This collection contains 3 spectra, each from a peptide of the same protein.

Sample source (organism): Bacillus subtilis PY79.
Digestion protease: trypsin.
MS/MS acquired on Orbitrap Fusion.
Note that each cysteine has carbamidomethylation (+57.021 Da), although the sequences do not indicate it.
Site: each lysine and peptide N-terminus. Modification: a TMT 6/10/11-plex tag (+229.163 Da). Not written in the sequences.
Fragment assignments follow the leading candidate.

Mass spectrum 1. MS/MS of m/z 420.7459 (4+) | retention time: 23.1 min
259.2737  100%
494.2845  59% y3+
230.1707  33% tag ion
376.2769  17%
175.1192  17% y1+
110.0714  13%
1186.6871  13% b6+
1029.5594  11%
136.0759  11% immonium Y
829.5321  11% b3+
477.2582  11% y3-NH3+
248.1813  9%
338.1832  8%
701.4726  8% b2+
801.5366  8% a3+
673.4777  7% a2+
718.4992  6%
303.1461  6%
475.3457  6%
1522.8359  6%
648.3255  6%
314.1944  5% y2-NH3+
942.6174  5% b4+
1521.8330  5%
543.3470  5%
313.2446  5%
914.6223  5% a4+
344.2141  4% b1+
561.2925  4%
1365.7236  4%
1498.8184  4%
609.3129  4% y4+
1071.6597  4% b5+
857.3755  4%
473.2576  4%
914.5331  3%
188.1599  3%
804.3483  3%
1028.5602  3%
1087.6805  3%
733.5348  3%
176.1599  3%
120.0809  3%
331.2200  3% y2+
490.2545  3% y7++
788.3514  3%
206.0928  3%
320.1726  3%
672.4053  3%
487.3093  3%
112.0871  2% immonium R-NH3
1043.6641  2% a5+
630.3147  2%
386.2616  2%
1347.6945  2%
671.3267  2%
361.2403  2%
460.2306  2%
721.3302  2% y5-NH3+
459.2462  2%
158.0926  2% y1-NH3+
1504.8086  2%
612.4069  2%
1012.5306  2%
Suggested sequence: NKQLEDYRR
How sure: very high

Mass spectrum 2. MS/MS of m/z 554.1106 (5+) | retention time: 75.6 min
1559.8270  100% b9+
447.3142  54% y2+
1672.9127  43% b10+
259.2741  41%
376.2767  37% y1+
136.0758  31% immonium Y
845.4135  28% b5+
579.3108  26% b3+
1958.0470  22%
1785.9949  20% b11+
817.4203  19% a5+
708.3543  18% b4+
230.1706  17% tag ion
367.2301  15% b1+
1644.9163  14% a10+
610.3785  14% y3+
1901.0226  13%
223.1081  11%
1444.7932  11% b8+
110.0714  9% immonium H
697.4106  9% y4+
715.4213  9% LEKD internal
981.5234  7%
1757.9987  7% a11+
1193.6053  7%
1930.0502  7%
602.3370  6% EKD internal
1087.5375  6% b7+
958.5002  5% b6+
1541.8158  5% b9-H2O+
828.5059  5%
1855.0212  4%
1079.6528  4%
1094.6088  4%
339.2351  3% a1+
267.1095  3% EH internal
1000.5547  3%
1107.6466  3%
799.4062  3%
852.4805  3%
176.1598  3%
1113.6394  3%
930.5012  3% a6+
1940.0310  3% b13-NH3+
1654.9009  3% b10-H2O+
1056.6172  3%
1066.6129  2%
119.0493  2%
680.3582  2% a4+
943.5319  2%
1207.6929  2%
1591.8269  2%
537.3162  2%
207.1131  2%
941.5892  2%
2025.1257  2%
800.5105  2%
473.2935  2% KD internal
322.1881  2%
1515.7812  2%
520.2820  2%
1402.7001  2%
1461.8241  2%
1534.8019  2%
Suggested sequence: HPDEHLEKDLLNGLSYAK
How sure: high

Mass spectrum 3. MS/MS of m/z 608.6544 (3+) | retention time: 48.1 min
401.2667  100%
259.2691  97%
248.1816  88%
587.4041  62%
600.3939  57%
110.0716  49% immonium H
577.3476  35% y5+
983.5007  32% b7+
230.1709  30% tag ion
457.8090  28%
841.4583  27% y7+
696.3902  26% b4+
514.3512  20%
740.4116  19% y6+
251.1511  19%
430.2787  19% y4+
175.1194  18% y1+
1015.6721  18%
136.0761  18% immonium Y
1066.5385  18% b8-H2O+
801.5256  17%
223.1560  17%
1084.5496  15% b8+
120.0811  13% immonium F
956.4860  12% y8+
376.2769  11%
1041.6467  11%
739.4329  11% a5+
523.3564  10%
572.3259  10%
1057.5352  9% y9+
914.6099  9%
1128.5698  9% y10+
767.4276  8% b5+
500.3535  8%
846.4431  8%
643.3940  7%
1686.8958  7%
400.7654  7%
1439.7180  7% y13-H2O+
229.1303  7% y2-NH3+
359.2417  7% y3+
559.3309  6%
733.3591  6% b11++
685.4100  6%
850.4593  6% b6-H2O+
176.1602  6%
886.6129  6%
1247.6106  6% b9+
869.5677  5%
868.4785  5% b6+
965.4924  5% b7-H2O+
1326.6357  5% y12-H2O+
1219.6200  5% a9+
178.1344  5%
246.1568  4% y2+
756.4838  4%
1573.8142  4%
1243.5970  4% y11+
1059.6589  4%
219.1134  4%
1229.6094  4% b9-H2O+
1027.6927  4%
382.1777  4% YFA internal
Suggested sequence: HLTDATDTYFAIAR
How sure: very high

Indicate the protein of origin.
5-methyltetrahydropteroyltriglutamate--homocysteine methyltransferase (metE, P80877).

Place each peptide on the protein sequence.
HLTDATDTYFAIAR (87-100), NKQLEDYRR (136-144), HPDEHLEKDLLNGLSYAK (334-351).

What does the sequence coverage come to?
41 of 762 residues, which is 5%.